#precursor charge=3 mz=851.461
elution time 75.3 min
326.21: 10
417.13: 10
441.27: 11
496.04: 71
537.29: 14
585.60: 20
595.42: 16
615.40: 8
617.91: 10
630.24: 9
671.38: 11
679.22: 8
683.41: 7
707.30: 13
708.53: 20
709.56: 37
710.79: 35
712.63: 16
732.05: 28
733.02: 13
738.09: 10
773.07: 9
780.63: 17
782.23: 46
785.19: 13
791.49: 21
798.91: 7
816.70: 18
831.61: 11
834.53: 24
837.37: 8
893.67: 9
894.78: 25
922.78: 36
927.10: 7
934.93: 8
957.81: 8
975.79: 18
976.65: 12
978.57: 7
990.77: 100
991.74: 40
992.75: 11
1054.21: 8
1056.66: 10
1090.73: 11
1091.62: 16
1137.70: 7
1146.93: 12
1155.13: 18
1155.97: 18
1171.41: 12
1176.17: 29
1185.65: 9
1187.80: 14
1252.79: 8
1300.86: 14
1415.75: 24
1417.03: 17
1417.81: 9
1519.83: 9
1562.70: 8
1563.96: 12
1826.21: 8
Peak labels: 709.56 y7+, 780.63 y8+, 893.67 y9+, 990.77 y10+, 496.04 y10++, 1137.70 y11+, 1252.79 y12+, 683.41 y13++, 732.05 y14++, 1090.73 b10+, 1187.80 b11+, 1300.86 b12+, 1415.75 b13+, 708.53 b13++, 1562.70 b14+, 782.23 b14++, 922.78 b17++, 1155.13 b22++, 595.42 y6-NH3+, 773.07 b14-H2O++, 1054.21 b20-H2O++, 991.74 y10+ 13C
Proposed peptide: IVAFQDAETDPIDFPIAPALAIPK
Estimated confidence: 0.90
Monoisotopic mass: 2551.3574 Da; Intensity explained: 50%; Cleavages seen: 9 of 23; Organism: Drosophila melanogaster; Neutral mass: 2551.361 Da; Order not shown by the fragments: I1-D10, P18-I22, P23-K24

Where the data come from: The sample derives from Drosophila melanogaster. Sample conditions: material: embryo nuclear extract; time: 12 to 24 h embryos; treatment: bait Ez and Jarid2 (split-tag); genotype: split-tag transgenic line; method: split-tag affinity purification. Protease: trypsin. The fragmentation method was CID. Low-resolution MS/MS; allow 0.5 m/z on fragment masses.